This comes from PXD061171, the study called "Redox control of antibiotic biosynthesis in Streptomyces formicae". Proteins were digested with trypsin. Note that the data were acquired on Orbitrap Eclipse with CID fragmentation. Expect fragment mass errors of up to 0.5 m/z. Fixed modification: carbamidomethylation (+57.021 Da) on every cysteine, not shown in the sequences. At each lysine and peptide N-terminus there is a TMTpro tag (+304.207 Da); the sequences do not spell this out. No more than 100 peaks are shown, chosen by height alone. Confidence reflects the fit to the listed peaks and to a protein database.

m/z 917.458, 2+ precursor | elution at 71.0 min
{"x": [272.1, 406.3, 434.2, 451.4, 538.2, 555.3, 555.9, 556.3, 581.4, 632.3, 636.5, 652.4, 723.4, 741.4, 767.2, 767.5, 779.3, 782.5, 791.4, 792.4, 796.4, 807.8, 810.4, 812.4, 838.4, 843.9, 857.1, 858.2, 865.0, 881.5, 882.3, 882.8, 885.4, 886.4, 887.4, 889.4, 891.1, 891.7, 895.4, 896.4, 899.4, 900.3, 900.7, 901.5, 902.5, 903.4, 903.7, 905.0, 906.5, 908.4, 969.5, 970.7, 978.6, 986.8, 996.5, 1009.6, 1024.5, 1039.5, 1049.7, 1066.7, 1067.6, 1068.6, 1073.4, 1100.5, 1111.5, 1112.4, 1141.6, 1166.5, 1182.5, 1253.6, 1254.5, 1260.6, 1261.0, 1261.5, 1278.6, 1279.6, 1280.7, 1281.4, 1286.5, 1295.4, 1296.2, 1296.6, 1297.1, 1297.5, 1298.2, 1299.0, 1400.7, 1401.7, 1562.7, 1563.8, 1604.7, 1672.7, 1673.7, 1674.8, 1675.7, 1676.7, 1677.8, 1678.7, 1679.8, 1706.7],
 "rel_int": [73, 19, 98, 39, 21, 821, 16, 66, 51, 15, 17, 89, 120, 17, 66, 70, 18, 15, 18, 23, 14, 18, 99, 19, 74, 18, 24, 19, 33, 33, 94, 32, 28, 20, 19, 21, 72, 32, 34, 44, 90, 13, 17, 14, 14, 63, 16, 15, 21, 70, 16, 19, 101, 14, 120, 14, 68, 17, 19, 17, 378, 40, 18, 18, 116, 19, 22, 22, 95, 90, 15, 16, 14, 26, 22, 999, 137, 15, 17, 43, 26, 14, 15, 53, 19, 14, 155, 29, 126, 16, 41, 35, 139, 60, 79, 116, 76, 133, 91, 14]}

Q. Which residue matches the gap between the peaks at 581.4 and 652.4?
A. Gap of 71.0 observed, consistent with residue mass 71.0 for alanine (A).

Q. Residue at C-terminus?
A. Arginine, R.

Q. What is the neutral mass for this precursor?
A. The value is 1832.901 Da, the product of (m/z − 1.00728) and 2.

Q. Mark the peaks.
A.
| m/z | ion |
|---|---|
| 272.1 | y_2 |
| 434.2 | b_1 |
| 538.2 | y_5-NH3 |
| 555.3 | y_5 |
| 581.4 | b_2 |
| 652.4 | b_3 |
| 723.4 | b_4 |
| 792.4 | b_5-H2O |
| 810.4 | b_5 |
| 838.4 | y_8 |
| 908.4 | p-H2O(2+) |
| 978.6 | b_6-H2O |
| 996.5 | b_6 |
| 1024.5 | y_9 |
| 1067.6 | b_7 |
| 1068.6 | b_7 13C |
| 1111.5 | y_10 |
| 1112.4 | y_10 13C |
| 1182.5 | y_11 |
| 1253.6 | y_12 |
| 1254.5 | y_12 13C |
| 1261.5 | b_9-H2O |
| 1279.6 | b_9 |
| 1280.7 | b_9 13C |
| 1400.7 | y_13 |
| 1401.7 | y_13 13C |
| 1562.7 | b_12 |
| 1563.8 | b_12 13C |

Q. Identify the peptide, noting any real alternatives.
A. EFAASWAPDGPEPR (98%)

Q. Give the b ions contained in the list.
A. b1, b2, b3, b4, b5, b6, b7, b9 and b12.

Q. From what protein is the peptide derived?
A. Myo-inositol 2-dehydrogenase (KY5_7290, A0A291QL72), residues 292 to 305.

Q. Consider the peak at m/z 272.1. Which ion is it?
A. The ion at m/z 272.1 is y_2, corresponding to the last 2 residues (PR), charge 1+.

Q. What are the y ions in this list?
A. y2, y5, y8, y9, y10, y11, y12 and y13.